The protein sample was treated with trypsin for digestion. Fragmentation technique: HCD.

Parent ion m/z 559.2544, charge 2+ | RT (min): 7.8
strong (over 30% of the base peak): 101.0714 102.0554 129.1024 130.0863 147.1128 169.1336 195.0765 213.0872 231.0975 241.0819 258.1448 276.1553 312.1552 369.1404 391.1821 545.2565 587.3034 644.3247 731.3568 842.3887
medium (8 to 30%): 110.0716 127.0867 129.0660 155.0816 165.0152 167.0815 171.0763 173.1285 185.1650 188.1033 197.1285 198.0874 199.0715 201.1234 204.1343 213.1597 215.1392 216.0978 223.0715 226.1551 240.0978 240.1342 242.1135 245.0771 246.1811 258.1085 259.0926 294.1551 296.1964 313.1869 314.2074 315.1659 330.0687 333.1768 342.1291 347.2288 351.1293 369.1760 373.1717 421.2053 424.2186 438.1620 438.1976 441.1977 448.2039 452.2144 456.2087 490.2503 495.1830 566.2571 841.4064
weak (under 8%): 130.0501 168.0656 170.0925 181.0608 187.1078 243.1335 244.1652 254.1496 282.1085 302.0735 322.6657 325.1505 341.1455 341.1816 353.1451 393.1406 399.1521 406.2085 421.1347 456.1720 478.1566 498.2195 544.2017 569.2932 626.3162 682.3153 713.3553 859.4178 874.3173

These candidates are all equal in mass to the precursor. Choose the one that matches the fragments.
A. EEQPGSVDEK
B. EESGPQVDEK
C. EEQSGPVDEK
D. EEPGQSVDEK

Answer: C (EEQSGPVDEK). How many b and y ions match? 7 for A, 6 for B, 11 for C and 6 for D.

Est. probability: 0.99
Marked peaks: 147.1128 -> y1 +K; 276.1553 -> y2 +E; 391.1821 -> y3 +D; 490.2503 -> y4 +V; 587.3034 -> y5 +P; 294.1551 -> y5²⁺; 644.3247 -> y6 +G; 322.6657 -> y6²⁺; 731.3568 -> y7 +S; 859.4178 -> y8 +Q; 259.0926 -> b2 +EE; 129.1024 -> y1-H2O; 130.0863 -> y1-NH3; 258.1448 -> y2-H2O; 373.1717 -> y3-H2O; 569.2932 -> y5-H2O; 626.3162 -> y6-H2O; 841.4064 -> y8-H2O; 842.3887 -> y8-NH3; 421.2053 -> y8-H2O²⁺; 241.0819 -> b2-H2O; 369.1404 -> b3-H2O; 456.1720 -> b4-H2O; 102.0554 -> a1; 231.0975 -> a2; 127.0867 -> internal GP-CO; 155.0816 -> internal GP; 169.1336 -> internal PV-CO; 188.1033 -> internal QS-CO; 197.1285 -> internal PV; 198.0874 -> internal QS-H2O; 216.0978 -> internal QS; 240.0978 -> internal EQ-H2O; 242.1135 -> internal SGP; 245.0771 -> internal DE; 254.1496 -> internal GPV; 258.1085 -> internal EQ; 312.1552 -> internal PVD; 341.1816 -> internal SGPV; 369.1760 -> internal GPVD; 441.1977 -> internal PVDE; 101.0714 -> imm Q